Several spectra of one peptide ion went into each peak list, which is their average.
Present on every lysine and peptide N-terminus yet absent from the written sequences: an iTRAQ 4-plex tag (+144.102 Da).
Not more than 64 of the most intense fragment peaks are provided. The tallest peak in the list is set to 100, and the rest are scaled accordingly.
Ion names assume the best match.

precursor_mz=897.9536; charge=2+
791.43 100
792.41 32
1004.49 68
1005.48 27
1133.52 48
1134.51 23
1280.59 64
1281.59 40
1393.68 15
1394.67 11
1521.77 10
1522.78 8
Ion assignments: 1004.49 y10; 1133.52 y11; 1280.59 y12; 1393.68 y13; 1521.77 y14; 791.43 b5; 792.41 b5 M+1; 1005.48 y10 M+1; 1134.51 y11 M+1; 1281.59 y12 M+1; 1394.67 y13 M+1; 1522.78 y14 M+1
Best candidate: EQIFEMPTGGAAIMR
Assignment confidence: probable
Modifications: only the fixed ones | Order not shown by the fragments: M6-R15

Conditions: Sample species: Arabidopsis thaliana. The spectra were recorded with CID fragmentation. Fragment tolerance: 0.5 m/z.